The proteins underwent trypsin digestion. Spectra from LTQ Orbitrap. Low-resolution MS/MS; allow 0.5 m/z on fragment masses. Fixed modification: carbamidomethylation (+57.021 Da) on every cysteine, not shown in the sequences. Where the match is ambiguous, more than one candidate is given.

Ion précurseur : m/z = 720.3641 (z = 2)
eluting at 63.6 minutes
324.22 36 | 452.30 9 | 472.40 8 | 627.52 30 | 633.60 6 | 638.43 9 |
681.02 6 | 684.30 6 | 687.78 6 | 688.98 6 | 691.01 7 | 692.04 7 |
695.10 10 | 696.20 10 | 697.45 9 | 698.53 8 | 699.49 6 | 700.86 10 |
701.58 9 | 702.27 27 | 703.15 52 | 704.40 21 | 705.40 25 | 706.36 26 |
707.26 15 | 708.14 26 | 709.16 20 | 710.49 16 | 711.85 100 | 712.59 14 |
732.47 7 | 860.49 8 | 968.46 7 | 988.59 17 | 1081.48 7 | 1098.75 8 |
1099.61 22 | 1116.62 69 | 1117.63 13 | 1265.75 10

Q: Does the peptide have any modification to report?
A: No modifications to list.

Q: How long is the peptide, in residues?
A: The peptide has 11 residues.

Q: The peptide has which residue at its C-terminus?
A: Arginine, written R.

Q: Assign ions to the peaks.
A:
472.40  y4
732.47  y6 +ME
860.49  y7 +Q
988.59  y8 +Q
1116.62  y9 +Q
627.52  y10^2 +H
324.22  b2 +WH
452.30  b3 +Q
968.46  b7
1081.48  b8 +L
1265.75  b10 +AL
633.60  b10^2
1098.75  y9-H2O
1099.61  y9-NH3
711.85  precursor-H2O^2
1117.63  y9 isotope

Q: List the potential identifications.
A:
- WHQQQMELALR	confident

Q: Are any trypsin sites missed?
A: The peptide contains none.

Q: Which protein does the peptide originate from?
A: General negative regulator of transcription subunit 3 (NOT3, P06102), residues 179 to 189.